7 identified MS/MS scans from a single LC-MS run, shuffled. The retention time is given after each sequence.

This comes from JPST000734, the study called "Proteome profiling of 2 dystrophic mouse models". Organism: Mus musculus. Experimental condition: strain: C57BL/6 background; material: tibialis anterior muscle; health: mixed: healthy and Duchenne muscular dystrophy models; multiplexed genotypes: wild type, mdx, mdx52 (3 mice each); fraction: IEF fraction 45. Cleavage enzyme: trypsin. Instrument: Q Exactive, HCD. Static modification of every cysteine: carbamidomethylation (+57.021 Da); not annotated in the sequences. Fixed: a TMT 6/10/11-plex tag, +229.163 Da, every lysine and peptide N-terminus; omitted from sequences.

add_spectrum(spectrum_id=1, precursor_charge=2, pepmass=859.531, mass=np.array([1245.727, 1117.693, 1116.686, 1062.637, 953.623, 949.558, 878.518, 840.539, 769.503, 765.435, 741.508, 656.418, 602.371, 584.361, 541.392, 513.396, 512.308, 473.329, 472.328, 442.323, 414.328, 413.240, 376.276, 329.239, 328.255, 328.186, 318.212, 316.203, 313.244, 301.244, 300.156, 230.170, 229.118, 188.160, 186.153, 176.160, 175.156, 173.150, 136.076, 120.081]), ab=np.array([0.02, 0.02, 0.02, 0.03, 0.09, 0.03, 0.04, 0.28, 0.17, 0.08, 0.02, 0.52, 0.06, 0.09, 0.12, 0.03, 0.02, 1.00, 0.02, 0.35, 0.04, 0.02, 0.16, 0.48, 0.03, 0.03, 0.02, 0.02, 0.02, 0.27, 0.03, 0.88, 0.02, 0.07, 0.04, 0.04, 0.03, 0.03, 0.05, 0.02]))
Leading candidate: VLVDLAIYEPK
Probability correct: 0.99
Matched peaks: y1 (376.276) | y2 (473.329) | y3 (602.371) | y4 (765.435) | y5 (878.518) | y6 (949.558) | y7 (1062.637) | b1 (329.239) | b2 (442.323) | b3 (541.392) | b4 (656.418) | b5 (769.503) | b6 (840.539) | b7 (953.623) | b8 (1116.686) | b9 (1245.727) | y3-H2O (584.361) | a1 (301.244) | a2 (414.328) | a3 (513.396) | a5 (741.508) | int(DL) (229.118) | int(DLA) (300.156) | int(LVD) (328.186) | int(DLAI) (413.240) | Imm-Y (136.076) | whole tag (230.170) | b8 13C (1117.693)
Eluted at 57.3 min

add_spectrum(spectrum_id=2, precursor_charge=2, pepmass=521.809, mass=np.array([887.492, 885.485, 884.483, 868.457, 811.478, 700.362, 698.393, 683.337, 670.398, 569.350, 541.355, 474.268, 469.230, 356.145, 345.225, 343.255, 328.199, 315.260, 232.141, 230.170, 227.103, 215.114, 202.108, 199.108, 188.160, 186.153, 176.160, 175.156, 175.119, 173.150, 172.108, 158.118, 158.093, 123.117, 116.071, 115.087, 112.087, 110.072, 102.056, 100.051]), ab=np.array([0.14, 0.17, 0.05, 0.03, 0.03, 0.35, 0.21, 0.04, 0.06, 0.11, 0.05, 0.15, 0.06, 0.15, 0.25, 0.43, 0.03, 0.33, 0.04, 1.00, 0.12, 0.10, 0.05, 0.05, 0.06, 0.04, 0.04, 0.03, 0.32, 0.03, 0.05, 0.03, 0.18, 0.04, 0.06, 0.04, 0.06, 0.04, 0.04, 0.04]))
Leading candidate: LPEELGR
Probability correct: 0.90
Close rivals: IPEELGR (prob. 0.05); LPEEIGR (prob. 0.05)
Matched peaks for the leading candidate: y1 (175.119) | y2 (232.141) | y3 (345.225) | y4 (474.268) | y6 (700.362) | b1 (343.255) | b3 (569.350) | b4 (698.393) | b5 (811.478) | y1-NH3 (158.093) | y2-NH3 (215.114) | y3-NH3 (328.199) | y6-NH3 (683.337) | a1 (315.260) | a3 (541.355) | a4 (670.398) | int(PE-CO) (199.108) | int(PE) (227.103) | int(PEE) (356.145) | int(PEEL) (469.230) | Imm-E (102.056) | Imm-R-NH3 (112.087) | whole tag (230.170)
Eluted at 37.1 min

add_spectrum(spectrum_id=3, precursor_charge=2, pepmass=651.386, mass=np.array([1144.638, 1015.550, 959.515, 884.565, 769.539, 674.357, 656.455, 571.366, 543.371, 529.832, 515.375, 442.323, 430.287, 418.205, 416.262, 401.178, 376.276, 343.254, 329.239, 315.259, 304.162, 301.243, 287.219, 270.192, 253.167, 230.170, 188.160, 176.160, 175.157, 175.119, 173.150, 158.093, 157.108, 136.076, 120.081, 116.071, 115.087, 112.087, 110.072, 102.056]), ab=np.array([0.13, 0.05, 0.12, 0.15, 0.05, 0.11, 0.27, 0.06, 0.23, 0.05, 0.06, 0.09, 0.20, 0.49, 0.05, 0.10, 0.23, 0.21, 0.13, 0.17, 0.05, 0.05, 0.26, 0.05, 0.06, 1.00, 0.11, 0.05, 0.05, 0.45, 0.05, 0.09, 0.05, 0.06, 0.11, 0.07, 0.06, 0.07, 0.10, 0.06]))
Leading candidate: LSLLLDNER
Probability correct: 0.99
Matched peaks: y1 (175.119) | y2 (304.162) | y3 (418.205) | y8 (959.515) | b1 (343.254) | b2 (430.287) | b3 (543.371) | b4 (656.455) | b5 (769.539) | b6 (884.565) | y1-H2O (157.108) | y1-NH3 (158.093) | y3-NH3 (401.178) | a1 (315.259) | a3 (515.375) | Imm-E (102.056) | Imm-R-NH3 (112.087) | whole tag (230.170)
Eluted at 52.6 min

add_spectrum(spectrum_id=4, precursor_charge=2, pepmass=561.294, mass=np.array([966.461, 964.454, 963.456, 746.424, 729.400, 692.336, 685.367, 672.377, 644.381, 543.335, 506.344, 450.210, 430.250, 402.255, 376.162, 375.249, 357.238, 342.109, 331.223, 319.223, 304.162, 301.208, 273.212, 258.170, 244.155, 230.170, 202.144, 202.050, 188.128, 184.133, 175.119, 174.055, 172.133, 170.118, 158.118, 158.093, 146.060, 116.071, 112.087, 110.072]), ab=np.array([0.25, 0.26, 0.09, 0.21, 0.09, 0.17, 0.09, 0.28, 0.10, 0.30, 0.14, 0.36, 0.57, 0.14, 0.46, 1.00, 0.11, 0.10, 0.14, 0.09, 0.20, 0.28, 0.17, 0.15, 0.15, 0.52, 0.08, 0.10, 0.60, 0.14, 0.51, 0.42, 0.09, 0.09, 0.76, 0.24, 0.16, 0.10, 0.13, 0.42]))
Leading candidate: AELEQM(+15.99)R
Probability correct: 0.98
Matched peaks: y1 (175.119) | y3 (450.210) | y5 (692.336) | b1 (301.208) | b2 (430.250) | b3 (543.335) | b4 (672.377) | y1-NH3 (158.093) | a1 (273.212) | a2 (402.255) | a4 (644.381) | Imm-R-NH3 (112.087) | whole tag (230.170)
Eluted at 33.9 min

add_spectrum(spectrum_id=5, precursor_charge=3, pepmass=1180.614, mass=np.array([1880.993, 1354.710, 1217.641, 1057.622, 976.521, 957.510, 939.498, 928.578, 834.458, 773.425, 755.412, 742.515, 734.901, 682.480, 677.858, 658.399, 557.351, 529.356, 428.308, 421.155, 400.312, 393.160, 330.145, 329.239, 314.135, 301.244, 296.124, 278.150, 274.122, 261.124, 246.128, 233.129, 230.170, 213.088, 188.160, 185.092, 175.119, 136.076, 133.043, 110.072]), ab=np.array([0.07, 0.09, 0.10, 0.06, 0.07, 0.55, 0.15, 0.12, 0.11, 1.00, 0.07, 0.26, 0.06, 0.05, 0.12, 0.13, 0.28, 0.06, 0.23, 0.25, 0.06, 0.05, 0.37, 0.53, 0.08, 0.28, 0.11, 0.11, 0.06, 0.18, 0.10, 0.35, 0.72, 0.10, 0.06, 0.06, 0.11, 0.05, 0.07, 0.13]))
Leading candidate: VVETDPSPYCIVAPDTVIHCEGEPIKR
Probability correct: 0.99
Matched peaks: y1 (175.119) | y4 (742.515) | y6 (928.578) | y7 (1057.622) | y9 (1354.710) | y9(2+) (677.858) | y12(2+) (834.458) | b1 (329.239) | b2 (428.308) | b3 (557.351) | b4 (658.399) | b5 (773.425) | b7 (957.510) | b5-H2O (755.412) | b7-H2O (939.498) | a1 (301.244) | a2 (400.312) | a3 (529.356) | int(PS) (185.092) | int(DP) (213.088) | int(PY-CO) (233.129) | int(CI-CO) (246.128) | int(PY) (261.124) | int(CI) (274.122) | int(TDP-H2O) (296.124) | int(TDP) (314.135) | int(PYC) (421.155) | Imm-H (110.072) | Imm-C(cam) (133.043) | Imm-Y (136.076) | whole tag (230.170)
Eluted at 47.7 min

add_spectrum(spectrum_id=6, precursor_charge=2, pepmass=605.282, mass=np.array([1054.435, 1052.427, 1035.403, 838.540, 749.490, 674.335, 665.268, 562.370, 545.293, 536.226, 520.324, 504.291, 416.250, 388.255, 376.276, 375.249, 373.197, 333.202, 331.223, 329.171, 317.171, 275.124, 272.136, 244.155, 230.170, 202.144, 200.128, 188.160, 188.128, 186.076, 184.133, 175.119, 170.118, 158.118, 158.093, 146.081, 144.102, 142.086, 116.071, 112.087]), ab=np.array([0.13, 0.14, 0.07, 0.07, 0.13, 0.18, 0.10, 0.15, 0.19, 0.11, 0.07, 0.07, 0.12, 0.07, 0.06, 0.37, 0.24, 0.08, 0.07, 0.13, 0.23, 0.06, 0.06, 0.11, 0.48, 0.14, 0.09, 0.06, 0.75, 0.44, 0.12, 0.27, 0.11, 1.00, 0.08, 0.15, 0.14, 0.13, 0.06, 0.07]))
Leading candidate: WEECSNR
Probability correct: 0.98
Matched peaks: y1 (175.119) | y4 (536.226) | y5 (665.268) | b1 (416.250) | b2 (545.293) | b3 (674.335) | y1-NH3 (158.093) | y2-NH3 (272.136) | a1 (388.255) | Imm-R-NH3 (112.087) | whole tag (230.170)
Eluted at 22.0 min

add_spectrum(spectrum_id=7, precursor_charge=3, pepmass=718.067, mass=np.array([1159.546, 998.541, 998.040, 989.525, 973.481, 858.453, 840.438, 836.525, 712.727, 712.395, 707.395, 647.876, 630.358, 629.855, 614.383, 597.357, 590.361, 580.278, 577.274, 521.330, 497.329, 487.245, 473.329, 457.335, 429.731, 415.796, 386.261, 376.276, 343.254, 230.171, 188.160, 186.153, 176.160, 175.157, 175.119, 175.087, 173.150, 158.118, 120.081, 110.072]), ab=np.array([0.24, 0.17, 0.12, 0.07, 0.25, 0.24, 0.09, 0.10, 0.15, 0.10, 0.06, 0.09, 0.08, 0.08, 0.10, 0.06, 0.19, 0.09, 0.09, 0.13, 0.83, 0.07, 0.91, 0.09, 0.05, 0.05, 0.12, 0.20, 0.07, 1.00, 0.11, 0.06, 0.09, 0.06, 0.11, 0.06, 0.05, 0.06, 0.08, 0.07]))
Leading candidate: LRDEDDADYKPK
Probability correct: 0.99
Matched peaks: y1 (376.276) | y2 (473.329) | y3(2+) (415.796) | y4(2+) (497.329) | y6(2+) (590.361) | y7(2+) (647.876) | b1 (343.254) | b3 (614.383) | b5 (858.453) | b5(2+) (429.731) | b6 (973.481) | b6(2+) (487.245) | b8 (1159.546) | b8(2+) (580.278) | b10(2+) (840.438) | b3-NH3 (597.357) | parent-NH3(3+) (712.395) | int(YK) (521.330) | int(ADYK) (707.395) | whole tag (230.171) | parent-NH3(3+) 13C (712.727)
Eluted at 27.6 min